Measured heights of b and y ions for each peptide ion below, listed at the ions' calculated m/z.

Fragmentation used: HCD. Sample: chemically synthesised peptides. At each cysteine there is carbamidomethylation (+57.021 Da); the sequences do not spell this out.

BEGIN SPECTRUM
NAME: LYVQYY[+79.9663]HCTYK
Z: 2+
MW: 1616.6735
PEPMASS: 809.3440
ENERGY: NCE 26
peak,m/z,I,annotation
1,147.113,7,y1
2,277.155,65,b2
3,310.176,8,y2
4,376.223,14,b3
5,411.224,4,y3
6,504.282,7,b4
7,557.707,1,y7^2
8,571.254,9,y4
9,621.736,27,y8^2
10,654.760,1,b9^2
11,667.345,4,b5
12,671.270,100,y9^2
13,708.313,14,y5
14,752.802,36,y10^2
15,910.375,3,b6
16,951.343,29,y6
17,1047.434,4,b7
18,1114.406,52,y7
19,1207.464,6,b8
20,1242.465,10,y8
21,1308.512,5,b9
22,1341.533,19,y9
23,1471.575,5,b10
END SPECTRUM

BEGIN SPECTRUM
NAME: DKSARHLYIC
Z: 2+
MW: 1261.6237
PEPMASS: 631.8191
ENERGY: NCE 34
peak,m/z,I,annotation
1,179.048,100,y1
2,244.129,6,b2
3,292.133,40,y2
4,331.161,3,b3
5,348.183,4,b6^2
6,404.725,34,b7^2
7,455.196,4,y3
8,486.257,56,b8^2
9,542.799,13,b9^2
10,558.299,7,b5
11,574.306,4,y9^2
12,695.358,8,b6
13,705.339,1,y5
14,808.442,12,b7
15,861.440,1,y6
16,932.477,3,y7
17,971.506,14,b8
18,1019.509,11,y8
19,1084.590,2,b9
END SPECTRUM

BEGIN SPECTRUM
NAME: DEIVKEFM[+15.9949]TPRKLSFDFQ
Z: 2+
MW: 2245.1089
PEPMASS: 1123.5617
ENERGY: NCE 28
peak,m/z,I,annotation
1,147.076,15,y1
2,245.077,62,b2
3,294.145,8,y2
4,358.161,100,b3
5,457.229,38,b4
6,714.367,38,b6
7,802.429,8,b13^2
8,861.435,15,b7
9,895.451,46,y14^2
10,919.479,15,b15^2
11,944.985,54,y15^2
12,976.993,85,b16^2
13,1001.527,15,y16^2
14,1050.527,31,b17^2
15,1066.048,15,y17^2
16,1109.518,8,b9
17,1137.605,38,y9
18,1238.653,15,y10
END SPECTRUM

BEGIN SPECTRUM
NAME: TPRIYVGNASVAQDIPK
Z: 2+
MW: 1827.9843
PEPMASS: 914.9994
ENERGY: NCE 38
peak,m/z,I,annotation
1,147.113,28,y1
2,199.108,2,b2
3,244.166,100,y2
4,355.209,5,b3
5,357.250,6,y3
6,451.248,5,b8^2
7,468.293,2,b4
8,486.767,6,b9^2
9,521.780,6,y10^2
10,530.283,3,b10^2
11,615.336,2,b12^2
12,631.356,5,b5
13,730.425,8,b6
14,787.446,4,b7
15,857.473,2,y8
16,901.489,9,b8
17,928.510,1,y9
18,972.526,5,b9
19,1042.553,8,y10
20,1059.558,14,b10
21,1158.627,11,b11
22,1229.664,5,b12
23,1357.722,4,b13
24,1472.749,43,b14
END SPECTRUM

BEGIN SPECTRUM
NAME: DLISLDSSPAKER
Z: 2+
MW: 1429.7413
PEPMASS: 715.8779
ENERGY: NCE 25
peak,m/z,I,annotation
1,175.119,12,y1
2,229.118,88,b2
3,304.162,8,y2
4,342.202,47,b3
5,387.709,2,y7^2
6,429.234,38,b4
7,432.257,4,y3
8,445.222,4,y8^2
9,501.764,17,y9^2
10,503.294,2,y4
11,542.318,5,b5
12,545.280,100,y10^2
13,600.346,36,y5
14,601.822,100,y11^2
15,657.345,12,b6
16,658.364,27,y12^2
17,687.378,22,y6
18,744.377,4,b7
19,774.410,56,y7
20,831.409,2,b8
21,889.437,78,y8
22,1002.521,31,y9
23,1089.553,97,y10
24,1202.638,8,y11
25,1256.637,5,b12
END SPECTRUM

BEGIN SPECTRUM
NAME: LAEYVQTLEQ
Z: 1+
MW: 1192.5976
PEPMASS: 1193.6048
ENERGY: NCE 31
peak,m/z,I,annotation
1,147.076,24,y1
2,185.128,41,b2
3,276.119,20,y2
4,314.171,100,b3
5,389.203,13,y3
6,477.234,95,b4
7,490.251,13,y4
8,576.303,69,b5
9,618.309,27,y5
10,704.361,23,b6
11,717.378,6,y6
12,805.409,42,b7
13,918.493,11,b8
END SPECTRUM

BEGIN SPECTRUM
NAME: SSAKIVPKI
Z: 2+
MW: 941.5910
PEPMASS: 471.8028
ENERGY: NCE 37
peak,m/z,I,annotation
1,132.102,24,y1
2,175.071,28,b2
3,246.108,5,b3
4,260.197,41,y2
5,349.252,2,y6^2
6,357.250,97,y3
7,374.203,45,b4
8,384.771,2,y7^2
9,406.255,3,b8^2
10,456.318,18,y4
11,487.287,98,b5
12,569.402,4,y5
13,586.356,100,b6
14,683.409,8,b7
15,697.497,5,y6
16,768.534,4,y7
END SPECTRUM

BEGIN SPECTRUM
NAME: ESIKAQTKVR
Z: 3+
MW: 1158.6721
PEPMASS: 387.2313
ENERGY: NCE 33
peak,m/z,I,annotation
1,175.119,45,y1
2,201.645,3,y3^2
3,217.082,7,b2
4,252.169,9,y4^2
5,274.187,78,y2
6,316.198,4,y5^2
7,351.716,30,y6^2
8,402.282,56,y3
9,415.764,96,y7^2
10,472.306,10,y8^2
11,503.330,77,y4
12,515.822,12,y9^2
13,529.298,6,b5
14,631.389,43,y5
15,702.426,100,y6
16,830.521,20,y7
END SPECTRUM

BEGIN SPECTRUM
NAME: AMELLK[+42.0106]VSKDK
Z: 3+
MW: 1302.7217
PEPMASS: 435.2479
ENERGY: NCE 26
peak,m/z,I,annotation
1,147.113,8,y1
2,203.085,22,b2
3,262.140,9,y2
4,332.127,5,b3
5,373.724,11,y6^2
6,390.235,4,y3
7,430.266,24,y7^2
8,445.212,2,b4
9,477.267,22,y4
10,486.808,37,y8^2
11,551.329,100,y9^2
12,576.335,29,y5
13,616.850,39,y10^2
14,728.401,1,b6
15,746.441,26,y6
16,859.525,20,y7
17,972.609,3,y8
END SPECTRUM